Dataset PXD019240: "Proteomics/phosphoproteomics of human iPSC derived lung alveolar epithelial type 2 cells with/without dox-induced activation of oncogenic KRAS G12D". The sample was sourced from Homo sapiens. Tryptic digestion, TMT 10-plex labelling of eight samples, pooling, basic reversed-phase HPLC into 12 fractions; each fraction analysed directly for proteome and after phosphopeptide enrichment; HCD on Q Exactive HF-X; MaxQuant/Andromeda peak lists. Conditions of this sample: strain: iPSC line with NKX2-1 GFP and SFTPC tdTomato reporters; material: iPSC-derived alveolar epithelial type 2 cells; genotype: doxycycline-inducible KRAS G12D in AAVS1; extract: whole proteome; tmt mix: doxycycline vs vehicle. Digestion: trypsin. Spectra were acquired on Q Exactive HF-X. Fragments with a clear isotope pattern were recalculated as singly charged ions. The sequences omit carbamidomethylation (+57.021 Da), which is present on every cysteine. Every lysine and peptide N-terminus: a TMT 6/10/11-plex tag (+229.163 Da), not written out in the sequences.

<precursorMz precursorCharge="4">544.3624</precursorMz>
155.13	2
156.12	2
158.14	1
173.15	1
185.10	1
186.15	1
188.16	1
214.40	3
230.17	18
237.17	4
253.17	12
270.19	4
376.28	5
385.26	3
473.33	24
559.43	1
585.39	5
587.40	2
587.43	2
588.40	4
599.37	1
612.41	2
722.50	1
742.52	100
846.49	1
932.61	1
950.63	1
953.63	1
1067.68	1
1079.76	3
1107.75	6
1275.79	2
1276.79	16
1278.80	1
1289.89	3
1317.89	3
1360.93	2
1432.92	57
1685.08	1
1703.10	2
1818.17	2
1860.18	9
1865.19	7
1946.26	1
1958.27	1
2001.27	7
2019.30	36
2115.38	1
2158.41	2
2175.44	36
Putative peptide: KYKPLDLRPK
Conf.: 98%
Not ruled out: none
Modified residues: only the fixed ones; Elemental formula: C91[13C]16H180N20[15N]4O22; Precursor error: +3.8 ppm; Backbone bonds with an ion: 6 of 9; Source protein: Large ribosomal subunit protein uL29 (RPL35, P42766); Stretches of unproven order: Y2-K3, P4-L5, L7-R8
Explained peaks:
155.13	2 "?"
156.12	2 "?"
158.14	1 "?"
173.15	1 "?"
185.10	1 "?"
186.15	1 "?"
188.16	1 "?"
214.40	3 "?"
230.17	18 "intact tag"
237.17	4 "y2 2+"
253.17	12 "?"
270.19	4 "internal LR"
376.28	5 "y1"
385.26	3 "?"
473.33	24 "y2"
559.43	1 "a1"
585.39	5 "?"
587.40	2 "?"
587.43	2 "b1"
588.40	4 "?"
599.37	1 "?"
612.41	2 "y3-NH3"
722.50	1 "a2"
742.52	100 "y4"
846.49	1 "?"
932.61	1 "?"
950.63	1 "?"
953.63	1 "?"
1067.68	1 "y7"
1079.76	3 "a3"
1107.75	6 "b3"
1275.79	2 "?"
1276.79	16 "?"
1278.80	1 "?"
1289.89	3 "a5"
1317.89	3 "b5"
1360.93	2 "?"
1432.92	57 "b6"
1685.08	1 "b8-NH3"
1703.10	2 "?"
1818.17	2 "?"
1860.18	9 "?"
1865.19	7 "?"
1946.26	1 "?"
1958.27	1 "?"
2001.27	7 "?"
2019.30	36 "?"
2115.38	1 "?"
2158.41	2 "?"
2175.44	36 "?"